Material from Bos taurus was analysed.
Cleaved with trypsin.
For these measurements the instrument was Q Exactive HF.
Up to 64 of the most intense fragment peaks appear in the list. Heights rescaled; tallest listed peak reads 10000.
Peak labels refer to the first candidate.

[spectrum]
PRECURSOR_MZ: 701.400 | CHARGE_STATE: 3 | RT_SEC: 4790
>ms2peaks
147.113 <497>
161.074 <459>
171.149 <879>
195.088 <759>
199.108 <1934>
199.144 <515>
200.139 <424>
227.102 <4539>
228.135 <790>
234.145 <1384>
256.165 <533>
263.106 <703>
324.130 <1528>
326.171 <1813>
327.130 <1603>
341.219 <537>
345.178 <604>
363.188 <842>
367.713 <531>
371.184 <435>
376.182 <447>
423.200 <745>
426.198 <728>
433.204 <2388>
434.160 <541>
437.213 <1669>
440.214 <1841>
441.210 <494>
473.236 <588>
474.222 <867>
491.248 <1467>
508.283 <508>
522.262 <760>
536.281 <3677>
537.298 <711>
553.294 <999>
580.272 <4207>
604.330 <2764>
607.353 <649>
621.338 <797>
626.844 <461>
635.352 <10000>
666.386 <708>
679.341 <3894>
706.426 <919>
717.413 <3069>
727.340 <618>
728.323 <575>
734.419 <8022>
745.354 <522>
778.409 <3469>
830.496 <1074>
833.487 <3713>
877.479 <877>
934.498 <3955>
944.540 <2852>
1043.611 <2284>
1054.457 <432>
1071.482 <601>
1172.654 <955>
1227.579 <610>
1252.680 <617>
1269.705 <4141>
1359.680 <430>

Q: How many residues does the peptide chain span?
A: Number of residues: 19.

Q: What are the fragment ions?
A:
147.113,y1 +K
234.145,y2 +S
363.188,y3 +E
491.248,y4 +Q
604.330,y5 +L
717.413,y6 +L
830.496,y7 +L
944.540,y8 +N
1043.611,y9 +V
1172.654,y10 +E
1269.705,y11 +P
195.088,b2 +GH
324.130,b3 +E
437.213,b4 +I
536.281,b5 +V
635.352,b6 +V
734.419,b7 +V
367.713,b7 2+
833.487,b8 +V
345.178,y3-H2O
473.236,y4-H2O
474.222,y4-NH3
1252.680,y11-NH3
626.844,y11-NH3 2+
607.353,a6
706.426,a7
171.149,int VV-CO
199.108,int PE-CO
199.144,int VV
200.139,int NL-CO
227.102,int PE
228.135,int NL
326.171,int VPE
341.219,int NLL
440.214,int PEVN
553.294,int PEVNL
666.386,int PEVNLL

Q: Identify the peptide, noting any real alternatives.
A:
  GHEIVVVVPEVNLLLQESK [99%]
Likely also present: GMSLNLEPDNVGVVVFGNDK (3+), giving y3 376.182, y4 433.204, y5 580.272, y6 679.341, b7 745.354, y7 778.409, y8 877.479, y9 934.498, b10 1071.482